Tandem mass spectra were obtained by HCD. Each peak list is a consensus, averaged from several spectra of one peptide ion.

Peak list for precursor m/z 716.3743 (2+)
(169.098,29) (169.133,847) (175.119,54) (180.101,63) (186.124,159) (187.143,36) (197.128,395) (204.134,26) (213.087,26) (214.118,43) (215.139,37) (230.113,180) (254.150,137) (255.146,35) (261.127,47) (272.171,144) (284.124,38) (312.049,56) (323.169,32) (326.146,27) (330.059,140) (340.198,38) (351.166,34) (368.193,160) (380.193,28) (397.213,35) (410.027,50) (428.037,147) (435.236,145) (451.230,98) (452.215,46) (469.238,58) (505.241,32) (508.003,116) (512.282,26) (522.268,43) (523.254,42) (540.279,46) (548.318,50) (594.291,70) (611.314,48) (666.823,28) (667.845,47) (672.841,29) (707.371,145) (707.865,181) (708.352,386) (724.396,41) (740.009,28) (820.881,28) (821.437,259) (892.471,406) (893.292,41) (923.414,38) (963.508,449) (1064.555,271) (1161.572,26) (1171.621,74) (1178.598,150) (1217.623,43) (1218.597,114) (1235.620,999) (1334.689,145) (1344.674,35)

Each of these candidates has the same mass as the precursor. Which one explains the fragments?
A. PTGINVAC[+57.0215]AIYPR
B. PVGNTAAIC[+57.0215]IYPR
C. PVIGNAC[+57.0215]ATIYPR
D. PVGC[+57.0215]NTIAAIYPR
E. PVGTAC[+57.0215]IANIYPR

Option B, PVGNTAAIC[+57.0215]IYPR. The b and y ion matches total 6 for A, 20 for B, 8 for C, 10 for D and 10 for E.

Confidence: 0.99
What each peak is:
y(1) +R 175.119
y(2) +P 272.171
y(3) +Y 435.236
y(4) +I 548.318
y(5) +C[+57.0215] 708.352
y(6) +I 821.437
y(7) +A 892.471
y(8) +A 963.508
y(9) +T 1064.555
y(10) +N 1178.598
y(11) +G 1235.620
y(12) +V 1334.689
y(12)^2 667.845
b(2) +PV 197.128
b(3) +G 254.150
b(4) +N 368.193
b(5) +T 469.238
b(6) +A 540.279
b(7) +A 611.314
b(8) +I 724.396
y(2)-NH3 255.146
y(10)-NH3 1161.572
y(11)-NH3 1218.597
b(4)-NH3 351.166
b(5)-H2O 451.230
b(5)-NH3 452.215
b(6)-H2O 522.268
b(6)-NH3 523.254
b(7)-NH3 594.291
a(2) 169.133
a(4) 340.198
a(6) 512.282
precursor-H2O^2 707.371
precursor-NH3^2 707.865
YP internal 261.127